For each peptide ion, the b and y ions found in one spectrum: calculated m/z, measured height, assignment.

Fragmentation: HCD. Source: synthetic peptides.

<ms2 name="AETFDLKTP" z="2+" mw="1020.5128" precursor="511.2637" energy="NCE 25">
<Mz>116.07 201.09 217.12 302.13 345.21 411.22 453.73 564.23 573.32 677.31 720.39 805.41 821.44 906.46</Mz>
<rel_int>100 87 38 23 15 29 7 6 32 17 34 15 71 75</rel_int>
<label>"y_1" "b_2" "y_2" "b_3" "y_3" "y_7^2+" "b_8^2+" "b_5" "y_5" "b_6" "y_6" "b_7" "y_7" "b_8"</label>
</ms2>

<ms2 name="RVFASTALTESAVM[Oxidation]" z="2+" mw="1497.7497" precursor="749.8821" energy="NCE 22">
<Mz>166.05 256.18 265.12 336.16 403.25 423.19 423.75 474.28 538.79 552.23 561.31 582.31 617.82 653.28 662.36 667.36 733.40 766.37 837.40 846.48 938.45 947.53 1025.48 1076.57 1163.61 1234.64 1333.71</Mz>
<rel_int>100 4 93 19 3 31 3 14 11 11 4 33 27 26 7 41 17 10 3 41 1 20 1 27 16 64 51</rel_int>
<label>"y_1" "b_2" "y_2" "y_3" "b_3" "y_4" "b_8^2+" "b_4" "b_10^2+" "y_5" "b_5" "b_11^2+" "b_12^2+" "y_6" "b_6" "b_13^2+" "b_7" "y_7" "y_8" "b_8" "y_9" "b_9" "y_10" "b_10" "b_11" "b_12" "b_13"</label>
</ms2>

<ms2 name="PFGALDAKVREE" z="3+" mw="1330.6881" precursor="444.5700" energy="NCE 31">
<Mz>148.06 245.13 277.10 302.15 330.69 366.21 373.19 423.72 433.20 480.26 486.27 515.78 528.30 532.27 544.29 601.30 617.82 660.37 672.34 731.40 846.43 959.52 1030.55 1087.57</Mz>
<rel_int>2 15 1 12 18 82 17 14 21 24 7 14 3 80 97 22 100 26 1 31 35 11 3 3</rel_int>
<label>"y_1" "b_2" "y_2" "b_3" "y_5^2+" "y_6^2+" "b_4" "y_7^2+" "y_3" "y_8^2+" "b_5" "y_9^2+" "b_10^2+" "y_4" "y_10^2+" "b_6" "y_11^2+" "y_5" "b_7" "y_6" "y_7" "y_8" "y_9" "y_10"</label>
</ms2>

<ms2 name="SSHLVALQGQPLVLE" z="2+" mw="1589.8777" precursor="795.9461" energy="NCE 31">
<Mz>148.06 261.14 312.13 354.71 360.21 418.73 425.21 447.25 511.27 524.28 559.80 570.35 595.32 616.34 665.88 708.40 836.46 883.49 893.48 1021.54 1118.60 1231.68 1330.75</Mz>
<rel_int>20 80 16 2 12 19 33 7 44 53 57 60 49 26 10 46 34 1 17 100 2 17 17</rel_int>
<label>"y_1" "y_2" "b_3" "b_7^2+" "y_3" "b_8^2+" "b_4" "b_9^2+" "b_10^2+" "b_5" "b_11^2+" "y_5" "b_6" "b_12^2+" "b_13^2+" "b_7" "b_8" "y_8" "b_9" "b_10" "b_11" "b_12" "b_13"</label>
</ms2>

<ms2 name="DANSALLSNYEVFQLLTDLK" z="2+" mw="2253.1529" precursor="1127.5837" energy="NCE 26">
<Mz>147.11 260.20 301.11 375.22 459.18 476.27 572.27 589.36 685.35 702.44 830.50 977.57 1049.49 1076.64 1205.68 1277.60 1368.74 1482.78 1569.82 1682.90 1778.90 1795.98</Mz>
<rel_int>11 14 7 8 19 29 31 24 14 9 11 30 8 23 34 11 26 36 100 62 8 24</rel_int>
<label>"y_1" "y_2" "b_3" "y_3" "b_5" "y_4" "b_6" "y_5" "b_7" "y_6" "y_7" "y_8" "b_10" "y_9" "y_10" "b_12" "y_11" "y_12" "y_13" "y_14" "b_16" "y_15"</label>
</ms2>

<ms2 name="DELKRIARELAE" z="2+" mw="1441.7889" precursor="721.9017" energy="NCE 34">
<Mz>148.06 219.10 245.08 358.16 479.28 491.79 543.32 556.31 599.87 612.86 617.33 642.36 648.38 664.39 688.36 755.44 801.45 826.48</Mz>
<rel_int>11 11 21 3 4 11 5 14 48 9 4 5 17 100 11 2 16 2</rel_int>
<label>"y_1" "y_2" "b_2" "b_3" "y_8^2+" "b_8^2+" "y_9^2+" "b_9^2+" "y_10^2+" "b_10^2+" "y_5" "b_5" "b_11^2+" "y_11^2+" "y_6" "b_6" "y_7" "b_7"</label>
</ms2>

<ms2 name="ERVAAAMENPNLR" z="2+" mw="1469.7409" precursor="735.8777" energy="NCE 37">
<Mz>175.12 286.15 288.20 385.22 499.30 598.33 613.34 671.36 729.37 742.38 858.41 873.42 944.46 972.46 1015.50 1069.51 1086.54 1183.55 1185.60 1296.64</Mz>
<rel_int>100 32 9 10 40 13 45 96 28 9 47 31 50 65 40 12 62 23 45 11</rel_int>
<label>"y_1" "b_2" "y_2" "b_3" "y_4" "b_6" "y_5" "y_12^2+" "b_7" "y_6" "b_8" "y_7" "y_8" "b_9" "y_9" "b_10" "y_10" "b_11" "y_11" "b_12"</label>
</ms2>

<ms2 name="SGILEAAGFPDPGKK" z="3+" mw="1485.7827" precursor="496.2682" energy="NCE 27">
<Mz>145.06 147.11 215.14 258.14 321.18 332.23 371.23 394.72 423.23 429.28 458.75 494.27 500.27 544.31 558.79 571.31 615.33 641.36 671.87 699.37 700.38 788.43 845.45 846.44 916.49 987.53 1116.57</Mz>
<rel_int>7 4 13 35 27 1 5 4 5 70 9 25 4 4 43 5 100 82 14 14 19 10 28 12 15 21 3</rel_int>
<label>"b_2" "y_1" "y_4^2+" "b_3" "y_6^2+" "y_3" "b_4" "y_7^2+" "y_8^2+" "y_4" "y_9^2+" "y_10^2+" "b_5" "y_5" "y_11^2+" "b_6" "y_12^2+" "y_6" "y_13^2+" "b_8" "y_14^2+" "y_7" "y_8" "b_9" "y_9" "y_10" "y_11"</label>
</ms2>

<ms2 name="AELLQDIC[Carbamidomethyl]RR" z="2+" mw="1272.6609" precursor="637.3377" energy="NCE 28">
<Mz>175.12 201.09 314.17 331.22 360.18 424.21 427.26 480.76 491.25 537.30 555.31 601.82 604.33 670.34 719.36 847.42 943.46 960.50 1099.56</Mz>
<rel_int>23 30 42 2 4 6 17 8 2 100 5 4 47 22 7 7 19 2 12</rel_int>
<label>"y_1" "b_2" "b_3" "y_2" "y_5^2+" "y_6^2+" "b_4" "y_7^2+" "y_3" "y_8^2+" "b_5" "y_9^2+" "y_4" "b_6" "y_5" "y_6" "b_8" "y_7" "b_9"</label>
</ms2>

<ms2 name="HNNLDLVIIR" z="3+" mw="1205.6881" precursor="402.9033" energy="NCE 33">
<Mz>175.12 201.15 250.68 252.11 288.20 366.15 401.29 479.24 500.36 594.26 613.44 728.47</Mz>
<rel_int>65 3 3 23 37 45 100 19 48 59 19 8</rel_int>
<label>"y_1" "y_3^2+" "y_4^2+" "b_2" "y_2" "b_3" "y_3" "b_4" "y_4" "b_5" "y_5" "y_6"</label>
</ms2>

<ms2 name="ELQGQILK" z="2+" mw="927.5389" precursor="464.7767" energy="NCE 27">
<Mz>147.11 243.13 260.20 343.71 371.19 373.28 400.26 501.34 558.36 686.42 799.50</Mz>
<rel_int>33 10 30 14 2 19 5 5 100 44 1</rel_int>
<label>"y_1" "b_2" "y_2" "y_6^2+" "b_3" "y_3" "y_7^2+" "y_4" "y_5" "y_6" "y_7"</label>
</ms2>

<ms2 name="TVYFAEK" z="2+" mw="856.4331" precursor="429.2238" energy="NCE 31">
<Mz>147.11 201.12 276.16 347.19 494.26 657.32 756.39</Mz>
<rel_int>16 31 20 47 30 100 8</rel_int>
<label>"y_1" "b_2" "y_2" "y_3" "y_4" "y_5" "y_6"</label>
</ms2>

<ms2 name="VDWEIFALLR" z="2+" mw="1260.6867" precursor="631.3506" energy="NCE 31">
<Mz>175.12 215.10 288.20 401.18 401.29 431.26 472.32 530.22 619.39 732.48 861.52 1047.60 1162.63</Mz>
<rel_int>19 16 14 14 11 4 24 19 100 82 58 33 21</rel_int>
<label>"y_1" "b_2" "y_2" "b_3" "y_3" "y_7^2+" "y_4" "b_4" "y_5" "y_6" "y_7" "y_8" "y_9"</label>
</ms2>

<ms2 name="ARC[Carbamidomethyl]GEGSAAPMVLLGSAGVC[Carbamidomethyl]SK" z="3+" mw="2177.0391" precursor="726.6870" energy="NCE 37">
<Mz>147.11 234.14 394.18 395.17 430.69 479.21 493.24 544.73 550.27 574.24 594.27 621.30 631.26 708.33 718.29 765.36 789.33 860.37 878.44 957.42 991.52 1088.46 1187.53 1300.61</Mz>
<rel_int>17 16 69 17 12 41 13 14 32 9 11 17 3 19 8 81 25 100 32 2 14 50 30 10</rel_int>
<label>"y_1" "y_2" "y_3" "b_8^2+" "b_9^2+" "b_10^2+" "y_4" "b_11^2+" "y_5" "b_5" "b_12^2+" "y_6" "b_6" "y_7" "b_7" "y_8" "b_8" "b_9" "y_9" "b_10" "y_10" "b_11" "b_12" "b_13"</label>
</ms2>